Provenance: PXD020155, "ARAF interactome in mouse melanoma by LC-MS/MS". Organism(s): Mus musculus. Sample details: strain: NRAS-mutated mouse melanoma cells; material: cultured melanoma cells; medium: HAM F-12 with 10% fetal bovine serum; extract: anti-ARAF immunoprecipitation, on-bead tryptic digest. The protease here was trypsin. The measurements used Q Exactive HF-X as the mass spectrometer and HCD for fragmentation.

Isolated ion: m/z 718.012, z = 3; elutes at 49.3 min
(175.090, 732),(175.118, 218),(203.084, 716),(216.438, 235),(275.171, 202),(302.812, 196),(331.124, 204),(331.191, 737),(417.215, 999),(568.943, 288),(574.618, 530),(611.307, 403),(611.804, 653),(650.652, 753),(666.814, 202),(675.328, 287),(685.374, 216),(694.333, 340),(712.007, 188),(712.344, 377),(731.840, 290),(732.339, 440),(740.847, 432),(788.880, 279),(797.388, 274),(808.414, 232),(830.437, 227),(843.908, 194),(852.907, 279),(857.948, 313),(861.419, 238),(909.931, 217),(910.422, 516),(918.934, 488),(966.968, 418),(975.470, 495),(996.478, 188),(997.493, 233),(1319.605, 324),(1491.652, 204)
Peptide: AMLDQLMGTSRDGDTTRQR
Match confidence: 99%
Could also be: none close
Modifications: none | Monoisotopic mass: 2151.0161 Da | Intensity explained: 71% | Bonds covered: 10 of 18 | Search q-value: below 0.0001 | Source protein: Putative RNA-binding protein Luc7-like 2 (Luc7l2, Q7TNC4) | Observed mass: 2151.014 Da | Residues whose order the peaks leave open: G8-D12, G13-D14, T15-Q18
Identified fragments:
mz,ion
175.090,a2+
175.118,y1+
203.084,b2+
331.191,y5++
417.215,y7++
650.652,y17+++
666.814,y12-NH3++
675.328,y12++
694.333,y18+++
712.007,p-H2O+++
712.344,p-H2O+++ isotope
731.840,y13-H2O++
732.339,y13-NH3++
740.847,y13++
788.880,y14-NH3++
797.388,y14++
852.907,y15-NH3++
861.419,y15++
909.931,y16-H2O++
910.422,y16-NH3++
918.934,y16++
966.968,y17-NH3++
975.470,y17++
1319.605,b12+
1491.652,b14+